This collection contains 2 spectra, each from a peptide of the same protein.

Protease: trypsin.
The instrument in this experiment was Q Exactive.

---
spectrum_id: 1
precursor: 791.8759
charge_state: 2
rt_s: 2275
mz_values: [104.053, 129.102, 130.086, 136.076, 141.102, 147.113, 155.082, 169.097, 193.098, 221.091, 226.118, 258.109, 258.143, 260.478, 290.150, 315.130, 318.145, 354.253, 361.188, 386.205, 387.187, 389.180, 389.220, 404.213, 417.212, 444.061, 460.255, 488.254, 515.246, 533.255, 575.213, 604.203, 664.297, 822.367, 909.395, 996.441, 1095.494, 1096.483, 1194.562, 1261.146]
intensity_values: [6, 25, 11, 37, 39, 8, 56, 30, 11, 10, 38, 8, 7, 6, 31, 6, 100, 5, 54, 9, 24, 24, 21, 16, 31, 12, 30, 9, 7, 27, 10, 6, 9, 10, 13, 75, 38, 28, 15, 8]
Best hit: APGYVVSSSAMEQEK 0.99
Marked peaks: imm M = 104.053; y_1-H2O+ = 129.102; y_1-NH3+ = 130.086; imm Y = 136.076; a_2+ = 141.102; y_1+ = 147.113; PG internal = 155.082; b_2+ = 169.097; GY-CO internal = 193.098; GY internal = 221.091; b_3+ = 226.118; EQ internal = 258.109; y_2-H2O+ = 258.143; PGY internal = 318.145; a_4+ = 361.188; y_3-H2O+ = 386.205; y_3-NH3+ = 387.187; b_4+ = 389.180; y_3+ = 404.213; PGYV internal = 417.212; a_5+ = 460.255; b_5+ = 488.254; y_4-H2O+ = 515.246; y_4+ = 533.255; y_5+ = 664.297; y_7+ = 822.367; y_8+ = 909.395; y_9+ = 996.441; y_10+ = 1095.494; y_11+ = 1194.562

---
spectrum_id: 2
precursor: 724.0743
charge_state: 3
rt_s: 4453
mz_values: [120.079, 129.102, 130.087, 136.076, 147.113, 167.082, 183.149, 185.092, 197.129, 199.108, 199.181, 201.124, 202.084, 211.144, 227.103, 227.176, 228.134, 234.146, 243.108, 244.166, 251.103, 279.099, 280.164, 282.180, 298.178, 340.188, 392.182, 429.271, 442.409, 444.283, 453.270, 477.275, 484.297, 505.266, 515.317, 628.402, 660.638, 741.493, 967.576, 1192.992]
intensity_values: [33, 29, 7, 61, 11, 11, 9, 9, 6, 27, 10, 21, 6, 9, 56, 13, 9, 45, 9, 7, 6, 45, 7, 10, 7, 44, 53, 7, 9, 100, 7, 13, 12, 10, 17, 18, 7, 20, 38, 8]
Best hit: YDLIISSNPSLPEIIAPISK 0.99
Marked peaks: y_1-H2O+ = 129.102; y_1-NH3+ = 130.087; imm Y = 136.076; y_1+ = 147.113; PS-H2O internal = 167.082; LP-CO internal = 183.149; PS internal = 185.092; PE-CO internal = 199.108; LI-CO internal = 199.181; IS internal = 201.124; SN internal = 202.084; LP internal = 211.144; PE internal = 227.103; LI internal = 227.176; y_2+ = 234.146; a_2+ = 251.103; b_2+ = 279.099; PSL-H2O internal = 280.164; IAP internal = 282.180; PSL internal = 298.178; LPE internal = 340.188; b_3+ = 392.182; y_4+ = 444.283; LPEI internal = 453.270; a_4+ = 477.275; y_9++ = 484.297; b_4+ = 505.266; y_5+ = 515.317; y_6+ = 628.402; y_7+ = 741.493; y_9+ = 967.576

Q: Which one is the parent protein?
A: BMP family ABC transporter substrate-binding protein (tpn, A0A0B7GZX0, Treponema phagedenis).

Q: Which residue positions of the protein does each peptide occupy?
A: YDLIISSNPSLPEIIAPISK (92-111), APGYVVSSSAMEQEK (260-274).

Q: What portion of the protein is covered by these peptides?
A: They cover 10% of the protein, 35 of its 343 residues.